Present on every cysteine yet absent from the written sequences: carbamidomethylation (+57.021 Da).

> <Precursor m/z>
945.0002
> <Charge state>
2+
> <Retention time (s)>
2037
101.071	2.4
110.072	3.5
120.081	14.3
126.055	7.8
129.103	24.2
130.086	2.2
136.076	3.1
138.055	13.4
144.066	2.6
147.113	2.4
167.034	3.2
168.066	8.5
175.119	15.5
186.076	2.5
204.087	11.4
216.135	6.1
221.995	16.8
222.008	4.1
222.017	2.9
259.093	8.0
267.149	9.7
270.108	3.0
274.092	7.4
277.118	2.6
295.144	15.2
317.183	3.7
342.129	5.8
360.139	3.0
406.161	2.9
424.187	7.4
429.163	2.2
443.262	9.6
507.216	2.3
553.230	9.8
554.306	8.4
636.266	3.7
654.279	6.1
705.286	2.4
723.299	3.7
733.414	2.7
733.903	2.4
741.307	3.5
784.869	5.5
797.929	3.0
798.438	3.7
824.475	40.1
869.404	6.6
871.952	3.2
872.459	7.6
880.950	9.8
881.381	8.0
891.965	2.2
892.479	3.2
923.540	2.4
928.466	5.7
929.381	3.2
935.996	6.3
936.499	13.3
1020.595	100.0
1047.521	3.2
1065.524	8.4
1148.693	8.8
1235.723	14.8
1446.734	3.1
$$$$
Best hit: FFEETSKPVPQRPAQK
Estimated probability: 99%
Monoisotopic mass: 1887.9843 Da; Mass error: +0.8 ppm; Explained intensity: 68%; Bond coverage: 10 of 15; Taxon: Homo sapiens; Order not shown by the fragments: P10-R12, P13-Q15
Identified fragments: 101.071 imm Q | 120.081 imm F | 129.103 y1-H2O | 130.086 y1-NH3 | 147.113 y1 | 216.135 internal SK | 259.093 internal EE | 267.149 a2 | 277.118 internal FE | 295.144 b2 | 317.183 internal TSK | 342.129 internal EET-H2O | 360.139 internal EET | 406.161 internal FEE | 424.187 b3 | 443.262 y4 | 553.230 b4 | 636.266 b5-H2O | 654.279 b5 | 723.299 b6-H2O | 733.414 y13 2+ | 741.307 b6 | 797.929 y14 2+ | 798.438 y14 2+ M+1 | 824.475 y7 | 869.404 b7 | 871.952 b15 2+ | 923.540 y8 | 935.996 precursor-H2O 2+ | 936.499 precursor-H2O 2+ M+1 | 1020.595 y9 | 1047.521 b9-H2O | 1065.524 b9 | 1148.693 y10 | 1235.723 y11 | 1446.734 b12

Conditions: The analysed material came from Homo sapiens. Sample conditions: material: bladder tissue; method: LC-MS/MS, Q Exactive HF. Digestion was done with trypsin. Fragment ions were generated by HCD.